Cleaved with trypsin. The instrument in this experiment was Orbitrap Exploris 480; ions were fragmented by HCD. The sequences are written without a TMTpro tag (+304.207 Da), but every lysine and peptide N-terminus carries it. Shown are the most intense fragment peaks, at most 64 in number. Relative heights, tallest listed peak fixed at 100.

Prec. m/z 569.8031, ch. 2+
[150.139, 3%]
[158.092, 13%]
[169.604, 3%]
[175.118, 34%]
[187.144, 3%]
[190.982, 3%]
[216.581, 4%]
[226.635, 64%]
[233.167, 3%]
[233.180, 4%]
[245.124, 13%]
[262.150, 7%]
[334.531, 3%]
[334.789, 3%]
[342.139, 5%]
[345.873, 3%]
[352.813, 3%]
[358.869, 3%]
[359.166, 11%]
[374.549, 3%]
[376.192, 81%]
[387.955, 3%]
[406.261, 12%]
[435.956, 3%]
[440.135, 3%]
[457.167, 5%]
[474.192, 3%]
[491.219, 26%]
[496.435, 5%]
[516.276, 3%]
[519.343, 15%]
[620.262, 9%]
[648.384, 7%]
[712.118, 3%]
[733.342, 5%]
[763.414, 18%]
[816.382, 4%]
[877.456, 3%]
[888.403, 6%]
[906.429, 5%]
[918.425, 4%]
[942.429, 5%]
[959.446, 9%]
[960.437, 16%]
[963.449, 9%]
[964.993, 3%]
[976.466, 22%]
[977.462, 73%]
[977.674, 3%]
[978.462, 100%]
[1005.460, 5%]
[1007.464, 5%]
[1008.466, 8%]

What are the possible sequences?
TIEDNSR (0.99)

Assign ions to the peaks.
y1-NH3: 158.092
y1: 175.118
y2-NH3: 245.124
y2: 262.150
y3-NH3: 359.166
y3: 376.192
b1: 406.261
y4-NH3: 474.192
y4: 491.219
b2: 519.343
y5: 620.262
b3: 648.384
y6: 733.342
b4: 763.414
b5: 877.456

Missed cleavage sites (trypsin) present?
Zero.